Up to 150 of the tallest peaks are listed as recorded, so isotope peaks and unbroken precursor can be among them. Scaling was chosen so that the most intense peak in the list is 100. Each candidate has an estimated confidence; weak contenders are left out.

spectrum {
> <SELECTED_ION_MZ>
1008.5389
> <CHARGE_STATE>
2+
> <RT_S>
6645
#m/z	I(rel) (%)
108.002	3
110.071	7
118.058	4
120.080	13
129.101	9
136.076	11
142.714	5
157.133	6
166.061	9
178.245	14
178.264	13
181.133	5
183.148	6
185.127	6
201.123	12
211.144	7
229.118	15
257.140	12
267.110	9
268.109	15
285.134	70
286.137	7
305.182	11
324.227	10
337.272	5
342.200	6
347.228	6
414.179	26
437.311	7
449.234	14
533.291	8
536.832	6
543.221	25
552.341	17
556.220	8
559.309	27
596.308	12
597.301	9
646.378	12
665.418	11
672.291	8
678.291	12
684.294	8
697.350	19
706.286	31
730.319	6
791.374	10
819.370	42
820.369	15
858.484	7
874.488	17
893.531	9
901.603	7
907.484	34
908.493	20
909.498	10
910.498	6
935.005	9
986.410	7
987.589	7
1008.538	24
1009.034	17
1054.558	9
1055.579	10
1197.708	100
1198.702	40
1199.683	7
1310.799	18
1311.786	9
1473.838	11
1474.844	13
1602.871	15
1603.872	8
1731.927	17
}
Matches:
  FHEEYLPLIIDIIDSAK [very high]
PTMs: none
Calculated mass: 2015.0615 Da
Bond coverage: 11 of 16
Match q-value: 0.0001
Measured neutral mass: 2015.063 Da
Residues the ladder does not order: P7-L8, I10-D11, I13-D14, S15-K17
Ions assigned: 1197.71: y11, 285.13: b2, 819.37: b6, 1198.70: y11 isotope, 706.29: b5, 414.18: b3, 543.22: b4, 1008.54: precursor^2+, 1310.80: y12, 552.34: int(PLIID), 1009.03: precursor^2+ isotope, 1731.93: y15, 874.49: y8, 820.37: b6 isotope, 229.12: int(ID), 120.08: imm(F), 1474.84: y13 isotope, 257.14: a2, 646.38: y6, 201.12: y2-17, 678.29: a5, 305.18: y3, 1473.84: y13, 136.08: imm(Y), 791.37: a6, 324.23: int(LPL), 129.10: y1-18, 267.11: int(HE), 935.01: y16^2+, 533.29: y5, 211.14: int(LP), 286.14: b2 isotope, 987.59: y9, 437.31: int(LPLI), 110.07: imm(H), 183.15: int(LP-28), 342.20: int(IID)

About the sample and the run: Sample details: organism: Saccharomyces cerevisiae. Protease for the digest: trypsin. Acquired with HCD fragmentation.